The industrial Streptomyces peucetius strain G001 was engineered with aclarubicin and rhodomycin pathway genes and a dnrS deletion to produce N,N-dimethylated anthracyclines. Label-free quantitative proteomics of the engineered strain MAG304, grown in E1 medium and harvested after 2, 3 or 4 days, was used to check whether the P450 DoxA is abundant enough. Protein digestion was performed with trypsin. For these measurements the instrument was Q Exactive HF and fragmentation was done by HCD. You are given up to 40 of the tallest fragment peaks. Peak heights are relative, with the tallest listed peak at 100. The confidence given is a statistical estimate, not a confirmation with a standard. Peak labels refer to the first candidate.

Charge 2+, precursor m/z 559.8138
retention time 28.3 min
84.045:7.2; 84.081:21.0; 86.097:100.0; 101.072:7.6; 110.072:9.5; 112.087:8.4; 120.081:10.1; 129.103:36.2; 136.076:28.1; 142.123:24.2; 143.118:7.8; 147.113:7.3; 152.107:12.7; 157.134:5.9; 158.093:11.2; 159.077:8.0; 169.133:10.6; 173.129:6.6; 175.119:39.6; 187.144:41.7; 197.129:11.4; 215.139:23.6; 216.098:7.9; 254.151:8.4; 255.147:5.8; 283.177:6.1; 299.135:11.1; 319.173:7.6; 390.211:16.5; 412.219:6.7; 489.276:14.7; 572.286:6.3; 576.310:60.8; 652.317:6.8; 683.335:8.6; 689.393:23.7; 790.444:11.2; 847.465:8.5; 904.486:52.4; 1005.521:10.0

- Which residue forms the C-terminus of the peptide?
  The residue is arginine (R).

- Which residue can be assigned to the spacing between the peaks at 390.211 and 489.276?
  The gap equals 99.065 and corresponds to valine (V), which has a residue mass of 99.068.

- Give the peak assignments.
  {"86.097": "immonium L/I", "576.310": "y6+", "904.486": "y10+", "187.144": "a2+", "175.119": "y1+", "689.393": "y7+", "215.139": "b2+", "390.211": "y4+", "489.276": "y5+", "197.129": "b2-H2O+", "158.093": "y1-NH3+", "790.444": "y8+", "847.465": "y9+", "112.087": "immonium R-NH3", "254.151": "b3-H2O+", "159.077": "int TG", "216.098": "int TGG", "319.173": "y3+", "412.219": "b5-H2O+"}

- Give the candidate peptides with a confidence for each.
  1) LTGGTISVASGR (almost certain, 99%)

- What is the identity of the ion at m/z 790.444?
  At m/z 790.444 the ion is y8+, which denotes the last 8 residues (TISVASGR), charge 1+.

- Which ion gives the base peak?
  At m/z 86.097 the ion is immonium L/I, which denotes the immonium ion of leucine or isoleucine.

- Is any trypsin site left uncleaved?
  None.

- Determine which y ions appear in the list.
  y1, y3, y4, y5, y6, y7, y8, y9 and y10.